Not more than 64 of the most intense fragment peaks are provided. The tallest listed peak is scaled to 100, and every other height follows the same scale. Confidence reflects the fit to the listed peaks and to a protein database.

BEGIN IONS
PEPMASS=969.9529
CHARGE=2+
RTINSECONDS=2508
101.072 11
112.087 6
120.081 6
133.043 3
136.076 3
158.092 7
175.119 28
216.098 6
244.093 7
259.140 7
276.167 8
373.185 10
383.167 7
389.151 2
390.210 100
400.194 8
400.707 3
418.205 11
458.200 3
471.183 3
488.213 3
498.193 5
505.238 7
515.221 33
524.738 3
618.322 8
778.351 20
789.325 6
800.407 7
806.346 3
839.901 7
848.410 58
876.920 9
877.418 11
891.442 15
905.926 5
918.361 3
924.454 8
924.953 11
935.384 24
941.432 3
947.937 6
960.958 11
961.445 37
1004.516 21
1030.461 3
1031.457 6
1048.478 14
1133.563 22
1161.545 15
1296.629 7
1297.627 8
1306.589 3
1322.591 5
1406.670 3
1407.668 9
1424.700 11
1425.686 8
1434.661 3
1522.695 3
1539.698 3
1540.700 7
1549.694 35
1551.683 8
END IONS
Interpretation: (cam)-ADRDQYELLC(cam)LDNTR
Estimated probability: 85%
Elemental formula: C79H127N25O30S
Theoretical neutral mass: 1937.8901 Da
Matched intensity: 85%
Backbone bonds with an ion: 14 of 14
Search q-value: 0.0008
Source protein: Serotransferrin (TF, P02787)
Organism: Homo sapiens
Neutral mass: 1937.891 Da
Peaks accounted for:
- y_3, 390.210
- y_13(2+), 848.410
- p-NH3(2+), 961.445
- b_12, 1549.694
- b_4, 515.221
- y_1, 175.119
- b_7, 935.384
- y_9, 1133.563
- y_8, 1004.516
- y_6, 778.351
- b_9, 1161.545
- y_7, 891.442
- b_8, 1048.478
- a_1, 101.072
- y_11, 1424.700
- p-H2O(2+), 960.958
- y_3-NH3, 373.185
- y_11-NH3, 1407.668
- y_5, 618.322
- b_3, 400.194
- y_2, 276.167
- y_10+i, 1297.627
- y_4, 505.238
- b_3-NH3, 383.167
- y_2-NH3, 259.140
- y_10, 1296.629
- y_1-NH3, 158.092
- y_13-NH3(2+), 839.901
- b_2, 244.093
- a_2, 216.098
- R-NH3 immonium, 112.087
- b_8-NH3, 1031.457
- b_6-NH3, 789.325
- b_4-NH3, 498.193
- y_14(2+), 905.926
- b_8-H2O, 1030.461
- b_7-NH3, 918.361
- b_11, 1434.661
- y_11-H2O, 1406.670
- b_8(2+), 524.738
- b_6, 806.346
- C(cam) immonium, 133.043
- y_4-NH3, 488.213
- y_12, 1539.698
- y_12-NH3, 1522.695
- Y immonium, 136.076
- internal C(cam)LD, 389.151

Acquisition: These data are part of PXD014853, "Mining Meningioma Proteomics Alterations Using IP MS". This sample is of Homo sapiens origin. The sample: material: brain tumor tissue lysate; treatment: immunoprecipitation with anti-ANXA2 antibody; extract: ANXA2 immunoprecipitate, SDS-PAGE separated. Peptides were produced with trypsin as the protease. Spectra were recorded on Q Exactive using HCD fragmentation.